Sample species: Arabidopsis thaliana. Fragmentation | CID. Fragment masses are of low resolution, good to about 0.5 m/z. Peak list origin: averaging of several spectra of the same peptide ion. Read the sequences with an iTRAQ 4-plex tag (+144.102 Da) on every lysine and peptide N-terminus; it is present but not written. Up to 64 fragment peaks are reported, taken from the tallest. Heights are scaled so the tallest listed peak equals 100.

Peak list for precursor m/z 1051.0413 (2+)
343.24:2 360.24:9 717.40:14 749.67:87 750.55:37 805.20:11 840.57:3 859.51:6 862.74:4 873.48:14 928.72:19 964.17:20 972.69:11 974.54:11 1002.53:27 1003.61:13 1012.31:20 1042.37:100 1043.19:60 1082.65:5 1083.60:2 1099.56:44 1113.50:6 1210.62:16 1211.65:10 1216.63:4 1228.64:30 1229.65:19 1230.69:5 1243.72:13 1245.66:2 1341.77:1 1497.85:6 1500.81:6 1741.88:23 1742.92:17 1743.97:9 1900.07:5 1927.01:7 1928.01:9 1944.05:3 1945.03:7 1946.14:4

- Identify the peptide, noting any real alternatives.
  {"NSEELREGAIQQLENAR": "99%"}

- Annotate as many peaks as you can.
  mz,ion
360.24,y3
1099.56,y10
1228.64,y11
1497.85,y13
749.67,y13^2
717.40,b5
873.48,b6
1002.53,b7
1243.72,b10
1741.88,b14
928.72,b15^2
1927.01,b16
964.17,b16^2
343.24,y3-NH3
840.57,y7-H2O
1082.65,y10-NH3
1210.62,y11-H2O
805.20,y14-H2O^2
1113.50,b9-NH3
974.54,a7
1042.37,prec-H2O^2
1003.61,b7+i
1083.60,y10-NH3+i
1229.65,y11+i
1742.92,b14+i
1928.01,b16+i

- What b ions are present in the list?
  b5, b6, b7, b10, b14, b15 and b16.

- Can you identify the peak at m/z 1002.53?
  m/z: 1002.53 | Ion: b7 | Description: the first 7 residues (NSEELRE), charge 1+

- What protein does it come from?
  ATP synthase subunit b, chloroplastic (atpF, P56759), residues 66 to 82.